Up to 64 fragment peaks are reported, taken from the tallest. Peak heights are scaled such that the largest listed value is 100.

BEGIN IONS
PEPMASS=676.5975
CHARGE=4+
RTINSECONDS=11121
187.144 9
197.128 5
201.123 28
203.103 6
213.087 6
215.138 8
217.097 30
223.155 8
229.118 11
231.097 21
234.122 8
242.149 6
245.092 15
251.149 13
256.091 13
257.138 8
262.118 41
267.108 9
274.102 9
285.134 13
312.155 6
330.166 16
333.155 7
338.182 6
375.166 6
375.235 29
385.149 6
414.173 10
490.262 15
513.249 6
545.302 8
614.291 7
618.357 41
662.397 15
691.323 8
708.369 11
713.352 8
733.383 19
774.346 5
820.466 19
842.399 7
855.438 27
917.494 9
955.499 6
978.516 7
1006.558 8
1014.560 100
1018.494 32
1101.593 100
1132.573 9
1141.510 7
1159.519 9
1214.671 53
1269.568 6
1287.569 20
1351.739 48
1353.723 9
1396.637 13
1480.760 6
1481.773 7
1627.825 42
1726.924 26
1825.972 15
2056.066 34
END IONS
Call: FNASDITEVVFEHLSPAIDKDSIR
Assignment confidence: 0.99
Close rivals: nothing close
Mods: none | Calculated mass: 2702.3552 Da | Mass error: +2.1 ppm | Intensity explained: 75% | Bond coverage: 16 of 23 | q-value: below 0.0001 | Measured neutral mass: 2702.361 Da
Annotation:
1014.560 → y9+
1101.593 → y10+
1214.671 → y11+
1351.739 → y12+
1627.825 → y14+
618.357 → y5+
262.118 → b2+
2056.066 → y18+
375.235 → y3+
201.123 → internal-LS
855.438 → y15-NH3++
1726.924 → y15+
231.097 → internal-TE
733.383 → y6+
330.166 → internal-DIT
245.092 → b2-NH3+
1825.972 → y16+
490.262 → y4+
256.091 → internal-ASD-H2O
251.149 → internal-HL
229.118 → internal-DI
414.173 → internal-FEH
917.494 → y8+
274.102 → internal-ASD
267.108 → internal-EH
187.144 → internal-IT-CO
223.155 → internal-HL-CO
234.122 → a2+
215.138 → internal-IT
1481.773 → y13+ M+1
333.155 → b3+
312.155 → internal-DIT-H2O
203.103 → internal-TE-CO
213.087 → internal-TE-H2O
513.249 → internal-VFEH
1480.760 → y13+
338.182 → internal-HLS
197.128 → internal-IT-H2O

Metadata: The sample under study is from Schistosoma mansoni. Experimental condition: material: male posterior third (back end); time: adult, 45 days after mouse infection; sex: male. Cleaved with trypsin.